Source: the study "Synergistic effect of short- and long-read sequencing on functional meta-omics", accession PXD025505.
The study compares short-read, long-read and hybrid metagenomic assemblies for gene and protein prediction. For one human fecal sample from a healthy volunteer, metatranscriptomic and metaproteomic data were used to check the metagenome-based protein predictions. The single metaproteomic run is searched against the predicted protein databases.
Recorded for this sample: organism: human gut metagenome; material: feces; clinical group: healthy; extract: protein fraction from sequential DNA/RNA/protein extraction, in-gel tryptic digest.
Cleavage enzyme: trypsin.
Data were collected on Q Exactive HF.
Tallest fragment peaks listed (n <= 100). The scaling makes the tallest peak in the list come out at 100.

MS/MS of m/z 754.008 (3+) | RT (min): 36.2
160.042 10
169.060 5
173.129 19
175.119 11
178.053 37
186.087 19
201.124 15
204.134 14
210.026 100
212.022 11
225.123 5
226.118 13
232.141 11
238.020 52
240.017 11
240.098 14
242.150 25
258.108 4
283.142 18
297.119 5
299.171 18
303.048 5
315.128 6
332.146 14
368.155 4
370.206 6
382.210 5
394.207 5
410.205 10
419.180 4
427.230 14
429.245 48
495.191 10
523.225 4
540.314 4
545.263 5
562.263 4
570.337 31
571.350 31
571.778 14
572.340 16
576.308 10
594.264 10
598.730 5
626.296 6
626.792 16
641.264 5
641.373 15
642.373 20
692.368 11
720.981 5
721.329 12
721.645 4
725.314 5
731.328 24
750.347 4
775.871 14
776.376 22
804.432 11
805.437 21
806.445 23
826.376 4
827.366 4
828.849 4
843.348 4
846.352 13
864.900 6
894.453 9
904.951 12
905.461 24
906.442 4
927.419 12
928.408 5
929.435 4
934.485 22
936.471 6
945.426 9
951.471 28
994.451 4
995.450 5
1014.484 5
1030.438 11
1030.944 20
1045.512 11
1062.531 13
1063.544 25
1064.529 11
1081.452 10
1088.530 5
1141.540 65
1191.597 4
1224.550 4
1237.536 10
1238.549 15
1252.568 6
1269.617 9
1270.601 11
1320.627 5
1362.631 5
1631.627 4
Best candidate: VTGC(cam)NTEHHC(cam)IGGGGFFPQGK
Estimated probability: 0.90
Modified residues: carbamidomethylation on C4 and carbamidomethylation on C10
Elemental formula: C96H142N30O30S2
Monoisotopic mass: 2258.9950 Da
Share of listed intensity explained: 14%
Bonds covered: 9 of 20
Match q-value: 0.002
Order taken from the database: G3-N5, T6-C10, G13-F16, P18-Q19, G20-K21
Explained peaks:
a2	173.129
b2	201.124
y2	204.134
y4	429.245
y5	576.308
b10 2+	598.730
y20 3+	720.981
y16 2+	864.900
y9	894.453
y10	951.471
y19 2+	1030.438
y19 2+ M+1	1030.944